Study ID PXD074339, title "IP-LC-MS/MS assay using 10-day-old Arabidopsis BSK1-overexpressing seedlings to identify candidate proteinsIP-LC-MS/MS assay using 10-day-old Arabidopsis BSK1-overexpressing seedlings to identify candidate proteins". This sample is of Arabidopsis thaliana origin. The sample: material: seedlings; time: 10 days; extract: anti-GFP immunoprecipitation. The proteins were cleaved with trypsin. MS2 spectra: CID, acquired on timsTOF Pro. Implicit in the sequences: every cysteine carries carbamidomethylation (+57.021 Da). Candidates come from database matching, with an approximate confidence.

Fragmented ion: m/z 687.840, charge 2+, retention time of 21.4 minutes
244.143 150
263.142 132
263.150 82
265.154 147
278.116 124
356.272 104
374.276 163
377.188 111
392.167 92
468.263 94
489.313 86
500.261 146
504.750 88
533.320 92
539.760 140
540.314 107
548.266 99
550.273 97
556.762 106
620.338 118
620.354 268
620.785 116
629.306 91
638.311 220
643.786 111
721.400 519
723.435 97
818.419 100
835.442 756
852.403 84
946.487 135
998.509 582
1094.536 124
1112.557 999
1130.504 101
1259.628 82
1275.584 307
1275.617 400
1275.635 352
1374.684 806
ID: VYNYNTMDKVK [high, 99%]
Monoisotopic mass: 1373.6649 Da
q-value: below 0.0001
Fragment annotation: y9 = 1112.557, p = 1374.684, y7 = 835.442, y8 = 998.509, y6 = 721.400, y10 = 1275.617, y5 = 620.354, y10++ = 638.311, y3 = 374.276, b2 = 263.142, int(YN) = 278.116, y9-H2O = 1094.536, b3 = 377.188, y3-H2O = 356.272, y7-NH3 = 818.419, y9-NH3++ = 548.266, y10-H2O++ = 629.306, y4 = 489.313